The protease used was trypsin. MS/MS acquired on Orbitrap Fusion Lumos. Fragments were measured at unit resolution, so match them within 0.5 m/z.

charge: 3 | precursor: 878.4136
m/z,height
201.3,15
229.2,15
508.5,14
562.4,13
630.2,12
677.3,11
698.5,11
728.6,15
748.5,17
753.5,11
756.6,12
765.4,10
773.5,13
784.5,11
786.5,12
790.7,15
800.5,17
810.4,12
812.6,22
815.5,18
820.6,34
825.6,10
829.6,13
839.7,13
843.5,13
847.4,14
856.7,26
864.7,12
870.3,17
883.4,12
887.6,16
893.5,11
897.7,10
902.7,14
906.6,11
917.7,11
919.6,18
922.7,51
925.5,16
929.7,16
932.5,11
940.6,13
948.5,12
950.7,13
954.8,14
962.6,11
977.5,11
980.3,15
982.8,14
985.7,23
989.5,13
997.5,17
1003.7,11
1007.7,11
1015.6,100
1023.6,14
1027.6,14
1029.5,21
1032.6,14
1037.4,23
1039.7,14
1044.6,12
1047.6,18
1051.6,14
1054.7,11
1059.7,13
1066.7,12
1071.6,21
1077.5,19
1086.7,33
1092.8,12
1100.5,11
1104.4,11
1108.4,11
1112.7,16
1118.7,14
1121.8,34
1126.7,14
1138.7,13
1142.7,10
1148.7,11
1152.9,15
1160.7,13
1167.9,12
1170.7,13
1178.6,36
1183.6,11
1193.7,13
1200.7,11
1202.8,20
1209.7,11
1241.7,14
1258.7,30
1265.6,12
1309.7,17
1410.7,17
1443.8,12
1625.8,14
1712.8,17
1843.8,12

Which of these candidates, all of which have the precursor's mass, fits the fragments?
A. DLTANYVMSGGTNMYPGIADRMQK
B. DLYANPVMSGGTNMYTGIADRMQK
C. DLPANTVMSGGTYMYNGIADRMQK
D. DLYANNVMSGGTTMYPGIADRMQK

Which one? D, DLYANNVMSGGTTMYPGIADRMQK. Matching the b and y ions to the spectrum gives 11 for A, 10 for B, 8 for C and 20 for D.

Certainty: firm
What each peak is: b2 229.2, y9^2 508.5, y4 562.4, y5 677.3, b14^2 728.6, y6 748.5, y13^2 756.6, y7-H2O 843.5, y17^2 922.7, y9-H2O 997.5, y9 1015.6, b20-H2O^2 1027.6, y21^2 1121.8, y10 1178.6, y11 1309.7, y12 1410.7, y15 1625.8, y16 1712.8, y17 1843.8